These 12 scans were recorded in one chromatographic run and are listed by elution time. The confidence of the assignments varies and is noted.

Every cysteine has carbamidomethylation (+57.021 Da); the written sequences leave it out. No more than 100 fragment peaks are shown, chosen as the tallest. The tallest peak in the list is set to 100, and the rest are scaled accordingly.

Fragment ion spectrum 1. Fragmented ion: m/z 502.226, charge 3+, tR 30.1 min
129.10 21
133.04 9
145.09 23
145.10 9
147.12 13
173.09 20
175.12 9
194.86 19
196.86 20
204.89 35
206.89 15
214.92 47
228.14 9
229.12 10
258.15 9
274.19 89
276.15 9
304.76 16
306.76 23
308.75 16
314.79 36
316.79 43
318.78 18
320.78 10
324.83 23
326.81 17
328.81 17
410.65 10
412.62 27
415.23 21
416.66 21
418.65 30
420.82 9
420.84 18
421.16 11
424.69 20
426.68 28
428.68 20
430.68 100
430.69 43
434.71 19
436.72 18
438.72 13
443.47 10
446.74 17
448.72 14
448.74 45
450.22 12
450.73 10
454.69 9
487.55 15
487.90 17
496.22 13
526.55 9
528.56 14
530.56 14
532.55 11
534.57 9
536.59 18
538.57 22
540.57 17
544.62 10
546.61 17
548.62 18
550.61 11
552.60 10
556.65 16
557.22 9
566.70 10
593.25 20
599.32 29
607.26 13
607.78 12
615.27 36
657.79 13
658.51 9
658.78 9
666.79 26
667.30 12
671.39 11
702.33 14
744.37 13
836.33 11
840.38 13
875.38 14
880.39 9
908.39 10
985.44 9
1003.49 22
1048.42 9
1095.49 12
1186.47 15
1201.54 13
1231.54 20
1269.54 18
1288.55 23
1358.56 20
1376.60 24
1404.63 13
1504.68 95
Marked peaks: none
Sequences that fit: unassigned

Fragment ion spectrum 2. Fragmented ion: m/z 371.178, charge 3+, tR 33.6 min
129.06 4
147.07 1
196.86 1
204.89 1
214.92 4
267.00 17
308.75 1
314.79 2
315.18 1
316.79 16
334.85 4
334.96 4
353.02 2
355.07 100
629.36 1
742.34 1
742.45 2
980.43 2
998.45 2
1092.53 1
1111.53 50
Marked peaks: 998.45 y9; 980.43 y9-H2O; 1111.53 precursor
Sequences that fit:
1. IQEAGTEVVK + a calcium ion in place of two protons (+37.947 Da) (site open), tentative, 40%

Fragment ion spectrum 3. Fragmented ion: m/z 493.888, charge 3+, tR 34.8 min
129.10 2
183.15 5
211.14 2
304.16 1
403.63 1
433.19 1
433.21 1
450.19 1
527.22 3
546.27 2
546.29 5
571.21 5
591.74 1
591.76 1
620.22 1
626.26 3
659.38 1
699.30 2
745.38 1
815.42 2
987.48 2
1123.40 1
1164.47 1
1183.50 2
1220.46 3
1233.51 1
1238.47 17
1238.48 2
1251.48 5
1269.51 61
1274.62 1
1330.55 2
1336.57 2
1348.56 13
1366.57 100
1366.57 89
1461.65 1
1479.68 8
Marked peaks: none
Sequences that fit: unidentified

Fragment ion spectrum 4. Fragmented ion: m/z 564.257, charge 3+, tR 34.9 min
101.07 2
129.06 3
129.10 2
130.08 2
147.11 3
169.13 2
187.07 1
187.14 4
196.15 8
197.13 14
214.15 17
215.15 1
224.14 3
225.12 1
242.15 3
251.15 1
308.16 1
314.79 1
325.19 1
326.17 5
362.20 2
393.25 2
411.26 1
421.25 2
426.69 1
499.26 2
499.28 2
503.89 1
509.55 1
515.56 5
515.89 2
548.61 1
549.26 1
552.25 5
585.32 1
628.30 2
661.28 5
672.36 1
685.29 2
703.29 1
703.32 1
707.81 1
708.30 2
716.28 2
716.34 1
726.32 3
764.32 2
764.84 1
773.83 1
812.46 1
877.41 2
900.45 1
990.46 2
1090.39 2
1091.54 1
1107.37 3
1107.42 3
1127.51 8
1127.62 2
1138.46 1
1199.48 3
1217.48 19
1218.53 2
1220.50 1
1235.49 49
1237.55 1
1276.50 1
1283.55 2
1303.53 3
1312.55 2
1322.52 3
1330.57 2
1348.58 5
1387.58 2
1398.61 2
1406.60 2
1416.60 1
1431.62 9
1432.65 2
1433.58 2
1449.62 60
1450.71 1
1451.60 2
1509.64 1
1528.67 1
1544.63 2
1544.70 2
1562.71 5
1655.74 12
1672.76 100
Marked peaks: 147.11 y1 +K; 362.20 y3 +SQ; 499.26 y4 +H; 628.30 y5 +E; 1138.46 y9; 1235.49 y10 +P; 1348.58 y11 +I; 1449.62 y12 +T; 1562.71 y13 +I; 242.15 b2 +QI; 1416.60 b12; 129.10 y1-H2O; 1217.48 y10-H2O; 1330.57 y11-H2O; 1431.62 y12-H2O; 1544.70 y13-H2O; 224.14 b2-H2O; 225.12 b2-NH3; 325.19 b3-H2O; 326.17 b3-NH3; 1312.55 b11-NH3; 1398.61 b12-H2O; 764.32 b13-NH3²⁺; 101.07 a1; 214.15 a2
Sequences that fit:
1. QITIPSQEQEHSQK and a calcium ion in place of two protons (+37.947 Da), position not fixed by the fragments, good, 90%

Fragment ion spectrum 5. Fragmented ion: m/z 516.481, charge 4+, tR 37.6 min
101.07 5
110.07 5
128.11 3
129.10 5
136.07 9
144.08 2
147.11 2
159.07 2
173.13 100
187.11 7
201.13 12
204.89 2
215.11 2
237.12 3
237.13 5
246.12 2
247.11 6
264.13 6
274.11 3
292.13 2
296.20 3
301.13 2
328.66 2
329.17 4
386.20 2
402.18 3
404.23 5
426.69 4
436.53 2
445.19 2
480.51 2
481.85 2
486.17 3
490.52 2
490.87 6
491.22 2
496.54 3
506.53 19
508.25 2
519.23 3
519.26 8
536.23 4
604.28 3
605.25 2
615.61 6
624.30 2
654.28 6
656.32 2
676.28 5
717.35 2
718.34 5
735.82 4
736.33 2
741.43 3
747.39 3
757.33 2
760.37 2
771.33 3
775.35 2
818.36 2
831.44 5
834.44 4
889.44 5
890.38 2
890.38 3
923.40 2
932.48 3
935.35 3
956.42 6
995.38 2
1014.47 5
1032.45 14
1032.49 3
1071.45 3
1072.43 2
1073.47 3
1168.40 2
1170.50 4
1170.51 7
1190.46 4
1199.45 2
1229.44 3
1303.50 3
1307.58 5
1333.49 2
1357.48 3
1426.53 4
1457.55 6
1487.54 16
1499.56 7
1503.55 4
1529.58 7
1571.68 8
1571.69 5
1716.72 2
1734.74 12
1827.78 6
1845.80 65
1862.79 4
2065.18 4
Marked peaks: 404.23 y3 +QTR; 519.26 y4 +D; 656.32 y5 +H; 328.66 y5²⁺; 771.33 y6 +D; 956.42 y8 +AN; 1071.45 y9 +D; 536.23 y9²⁺; 1170.51 y10 +V; 1307.58 y11 +H; 654.28 y11²⁺; 436.53 y11³⁺; 735.82 y12²⁺ +Y; 1571.68 y13 +T; 1734.74 y14 +Y; 1862.79 y15 +Q; 201.13 b2 +SI; 1716.72 y14-H2O; 1845.80 y15-NH3; 923.40 y15-NH3²⁺; 173.13 a2; 237.13 int. HV; 264.13 int. QY-CO; 292.13 int. QY; 301.13 int. YH; 402.18 int. TYH; 101.07 imm(Q); 110.07 imm(H); 136.07 imm(Y)
Sequences that fit:
1. SIQYTYHVDANDHDQTR, firm, 99%

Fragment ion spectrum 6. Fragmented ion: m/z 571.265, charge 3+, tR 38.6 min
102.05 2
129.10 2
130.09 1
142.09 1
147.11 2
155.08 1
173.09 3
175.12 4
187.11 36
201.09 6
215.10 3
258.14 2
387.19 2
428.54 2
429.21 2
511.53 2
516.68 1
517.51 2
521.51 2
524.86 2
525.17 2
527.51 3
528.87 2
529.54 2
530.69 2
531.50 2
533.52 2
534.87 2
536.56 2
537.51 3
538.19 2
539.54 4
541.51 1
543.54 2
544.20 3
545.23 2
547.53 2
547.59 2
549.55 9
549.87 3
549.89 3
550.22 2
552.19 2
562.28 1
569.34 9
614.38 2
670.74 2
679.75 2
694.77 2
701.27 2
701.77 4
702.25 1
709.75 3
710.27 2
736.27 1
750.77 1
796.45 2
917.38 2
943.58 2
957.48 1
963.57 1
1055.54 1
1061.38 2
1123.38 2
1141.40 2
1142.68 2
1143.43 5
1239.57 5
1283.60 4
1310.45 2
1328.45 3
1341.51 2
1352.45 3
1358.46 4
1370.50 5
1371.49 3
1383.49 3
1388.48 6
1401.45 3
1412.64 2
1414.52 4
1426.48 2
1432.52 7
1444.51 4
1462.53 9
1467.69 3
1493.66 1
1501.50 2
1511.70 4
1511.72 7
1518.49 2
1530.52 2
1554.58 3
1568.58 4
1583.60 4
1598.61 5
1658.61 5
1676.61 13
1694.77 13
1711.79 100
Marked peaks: none
Sequences that fit: none found

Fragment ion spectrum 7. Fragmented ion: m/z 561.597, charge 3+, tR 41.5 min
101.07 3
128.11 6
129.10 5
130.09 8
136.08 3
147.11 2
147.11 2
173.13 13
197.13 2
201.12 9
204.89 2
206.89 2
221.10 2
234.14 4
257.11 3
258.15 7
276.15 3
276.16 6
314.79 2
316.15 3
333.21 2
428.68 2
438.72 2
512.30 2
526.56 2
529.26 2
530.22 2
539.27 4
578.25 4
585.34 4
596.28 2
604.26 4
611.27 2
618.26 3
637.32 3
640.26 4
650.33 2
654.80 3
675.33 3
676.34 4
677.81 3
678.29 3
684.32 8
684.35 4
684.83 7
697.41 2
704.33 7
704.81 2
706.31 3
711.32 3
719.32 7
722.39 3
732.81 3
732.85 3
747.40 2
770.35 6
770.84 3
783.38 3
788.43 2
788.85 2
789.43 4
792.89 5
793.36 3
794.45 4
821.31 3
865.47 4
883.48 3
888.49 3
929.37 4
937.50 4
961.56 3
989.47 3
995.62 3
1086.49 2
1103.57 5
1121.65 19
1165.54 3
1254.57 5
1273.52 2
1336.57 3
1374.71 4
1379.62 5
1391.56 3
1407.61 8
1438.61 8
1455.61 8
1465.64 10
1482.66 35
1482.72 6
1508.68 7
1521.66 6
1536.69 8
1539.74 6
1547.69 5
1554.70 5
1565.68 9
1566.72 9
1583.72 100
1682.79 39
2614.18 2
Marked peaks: 147.11 y1 +K; 578.25 y9²⁺; 1254.57 y10 +V; 684.32 y11²⁺ +L; 1482.66 y12 +D; 1583.72 y13 +T; 201.12 b2 +VT; 316.15 b3 +D; 1536.69 b13; 129.10 y1-H2O; 130.09 y1-NH3; 258.15 y2-H2O; 640.26 y5-NH3; 675.33 y11-H2O²⁺; 1465.64 y12-NH3; 1565.68 y13-H2O; 1566.72 y13-NH3; 173.13 a2; 1682.79 precursor
Sequences that fit:
1. VTDLVNQQQTLEEK plus a calcium ion in place of two protons (+37.947 Da), site not determined, speculative, 30%

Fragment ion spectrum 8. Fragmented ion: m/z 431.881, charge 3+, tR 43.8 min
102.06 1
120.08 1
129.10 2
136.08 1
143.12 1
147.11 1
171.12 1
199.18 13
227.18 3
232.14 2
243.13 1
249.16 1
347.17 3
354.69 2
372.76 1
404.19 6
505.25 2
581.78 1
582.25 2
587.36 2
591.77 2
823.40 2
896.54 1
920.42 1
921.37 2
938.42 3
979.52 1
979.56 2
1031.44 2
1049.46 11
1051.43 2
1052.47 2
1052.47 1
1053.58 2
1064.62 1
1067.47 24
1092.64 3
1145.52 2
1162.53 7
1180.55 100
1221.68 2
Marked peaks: 147.11 y1 +K; 938.42 y8; 1067.47 y9 +E; 1180.55 y10 +L; 227.18 b2 +IL; 129.10 y1-H2O; 920.42 y8-H2O; 1049.46 y9-H2O; 1162.53 y10-H2O; 581.78 y10-H2O²⁺; 1031.44 b9-NH3; 199.18 a2; 102.06 imm(E)
Sequences that fit:
1. ILEDNSIPQVK with a calcium ion in place of two protons (+37.947 Da) (unlocalised), speculative, 30%

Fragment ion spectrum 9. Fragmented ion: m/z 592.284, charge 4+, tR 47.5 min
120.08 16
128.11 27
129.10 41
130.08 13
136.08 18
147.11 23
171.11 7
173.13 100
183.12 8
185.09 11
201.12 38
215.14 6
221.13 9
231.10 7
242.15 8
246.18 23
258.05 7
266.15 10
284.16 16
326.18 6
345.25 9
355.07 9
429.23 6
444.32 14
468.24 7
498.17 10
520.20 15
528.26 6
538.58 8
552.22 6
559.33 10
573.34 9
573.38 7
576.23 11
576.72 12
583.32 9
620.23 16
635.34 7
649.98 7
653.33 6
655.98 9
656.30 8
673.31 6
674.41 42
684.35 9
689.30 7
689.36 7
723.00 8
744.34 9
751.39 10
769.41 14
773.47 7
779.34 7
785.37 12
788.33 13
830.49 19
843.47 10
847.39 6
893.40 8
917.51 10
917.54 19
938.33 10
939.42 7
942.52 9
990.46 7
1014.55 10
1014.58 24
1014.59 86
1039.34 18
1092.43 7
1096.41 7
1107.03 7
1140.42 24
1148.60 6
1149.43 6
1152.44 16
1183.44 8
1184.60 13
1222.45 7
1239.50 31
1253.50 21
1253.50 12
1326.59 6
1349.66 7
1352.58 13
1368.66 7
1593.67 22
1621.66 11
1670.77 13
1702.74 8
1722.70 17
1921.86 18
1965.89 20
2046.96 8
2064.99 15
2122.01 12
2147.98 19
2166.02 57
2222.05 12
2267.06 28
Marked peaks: 147.11 y1 +K; 246.18 y2 +V; 345.25 y3 +V; 173.13 y3²⁺; 444.32 y4 +V; 674.41 y6 +TE; 773.47 y7 +V; 830.49 y8 +G; 917.54 y9 +S; 1014.58 y10 +P; 684.35 y13²⁺ +SD(ca)I; 785.37 y15²⁺ +SD; 1670.77 y16 +T; 1965.89 y19 +ASH; 655.98 y19³⁺; 2064.99 y20 +V; 2166.02 y21 +T; 2267.06 y22 +T; 201.12 b2 +VT; 1239.50 b12; 620.23 b12²⁺; 1352.58 b13 +I; 1593.67 b16 +PSG; 129.10 y1-H2O; 130.08 y1-NH3; 1349.66 y13-H2O; 939.42 y18-NH3²⁺; 2046.96 y20-H2O; 2147.98 y21-H2O; 284.16 b3-H2O; 788.33 b16-H2O²⁺; 171.11 int. VA; 231.10 int. TE; 429.23 int. VTEV
Sequences that fit:
1. VTTVASHTSDSDIPSGVTEVVVK with a calcium ion in place of two protons (+37.947 Da) (unlocalised), good, 90%

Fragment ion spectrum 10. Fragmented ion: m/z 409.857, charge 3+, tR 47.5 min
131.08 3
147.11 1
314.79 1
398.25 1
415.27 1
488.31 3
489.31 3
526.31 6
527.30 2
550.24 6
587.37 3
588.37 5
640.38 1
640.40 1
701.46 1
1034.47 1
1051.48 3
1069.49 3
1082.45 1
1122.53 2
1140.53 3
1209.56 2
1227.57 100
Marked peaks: 147.11 y1 +K; 1069.49 y8; 1140.53 y9 +A; 1051.48 y8-H2O; 1122.53 y9-H2O; 131.08 a2; 1227.57 precursor
Sequences that fit:
1. SAETLWNIQK with a calcium ion in place of two protons (+37.947 Da); the site is not settled, tentative, 40%

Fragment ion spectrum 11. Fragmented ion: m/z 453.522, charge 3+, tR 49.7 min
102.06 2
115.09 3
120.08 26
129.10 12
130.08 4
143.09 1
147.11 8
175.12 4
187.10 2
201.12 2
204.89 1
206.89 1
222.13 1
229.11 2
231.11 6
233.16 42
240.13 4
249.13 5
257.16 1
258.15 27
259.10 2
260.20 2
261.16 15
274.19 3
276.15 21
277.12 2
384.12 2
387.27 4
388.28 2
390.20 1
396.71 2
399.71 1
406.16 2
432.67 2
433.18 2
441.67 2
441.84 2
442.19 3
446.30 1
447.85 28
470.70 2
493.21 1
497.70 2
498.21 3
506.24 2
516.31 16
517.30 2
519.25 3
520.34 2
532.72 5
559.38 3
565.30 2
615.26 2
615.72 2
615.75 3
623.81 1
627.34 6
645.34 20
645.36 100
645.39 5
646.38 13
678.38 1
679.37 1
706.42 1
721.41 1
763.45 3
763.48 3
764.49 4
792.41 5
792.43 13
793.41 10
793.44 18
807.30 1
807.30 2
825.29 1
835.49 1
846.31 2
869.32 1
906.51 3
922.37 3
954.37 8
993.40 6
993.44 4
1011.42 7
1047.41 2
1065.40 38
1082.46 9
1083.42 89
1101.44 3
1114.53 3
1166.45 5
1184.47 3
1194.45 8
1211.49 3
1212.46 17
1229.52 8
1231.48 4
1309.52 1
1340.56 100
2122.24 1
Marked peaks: 147.11 y1 +K; 276.15 y2 +E; 441.67 y7²⁺; 498.21 y8²⁺ +L; 1082.46 y9 +S; 1229.52 y10 +F; 615.26 y10²⁺; 277.12 b2 +EF; 1083.42 b9; 1212.46 b10 +E; 129.10 y1-H2O; 130.08 y1-NH3; 258.15 y2-H2O; 432.67 y7-H2O²⁺; 532.72 y9-H2O²⁺; 1211.49 y10-H2O; 1065.40 b9-H2O; 1194.45 b10-H2O; 102.06 a1; 249.13 a2; 1184.47 a10; 447.85 precursor-NH3³⁺; 120.08 imm(F)
Sequences that fit:
1. EFSLPPCVDEK with a calcium ion in place of two protons (+37.947 Da); the site is not settled, good, 90%

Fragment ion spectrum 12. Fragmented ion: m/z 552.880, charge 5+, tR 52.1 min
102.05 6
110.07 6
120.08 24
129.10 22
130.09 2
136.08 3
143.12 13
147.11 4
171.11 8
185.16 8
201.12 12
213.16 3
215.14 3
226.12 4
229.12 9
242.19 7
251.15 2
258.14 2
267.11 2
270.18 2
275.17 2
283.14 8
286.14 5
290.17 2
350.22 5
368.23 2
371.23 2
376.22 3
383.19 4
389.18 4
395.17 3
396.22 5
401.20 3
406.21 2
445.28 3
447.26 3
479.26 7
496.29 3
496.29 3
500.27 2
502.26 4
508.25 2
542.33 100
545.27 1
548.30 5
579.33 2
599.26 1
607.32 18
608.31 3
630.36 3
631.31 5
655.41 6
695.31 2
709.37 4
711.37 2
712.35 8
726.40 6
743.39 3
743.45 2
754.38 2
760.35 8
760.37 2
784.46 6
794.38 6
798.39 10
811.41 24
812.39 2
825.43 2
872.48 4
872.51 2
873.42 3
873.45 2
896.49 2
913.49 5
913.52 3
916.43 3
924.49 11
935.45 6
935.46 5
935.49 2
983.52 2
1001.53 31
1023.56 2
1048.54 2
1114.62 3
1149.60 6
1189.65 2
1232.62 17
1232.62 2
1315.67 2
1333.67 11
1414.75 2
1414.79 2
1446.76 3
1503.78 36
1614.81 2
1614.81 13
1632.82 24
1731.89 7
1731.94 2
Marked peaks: none
Sequences that fit: unassigned

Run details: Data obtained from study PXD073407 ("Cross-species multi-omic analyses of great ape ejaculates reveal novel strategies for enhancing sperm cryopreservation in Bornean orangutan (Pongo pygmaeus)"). The study's record names Pan troglodytes and Pongo pygmaeus. The enzyme used for digestion was trypsin. Tandem mass spectra were obtained on Orbitrap Fusion.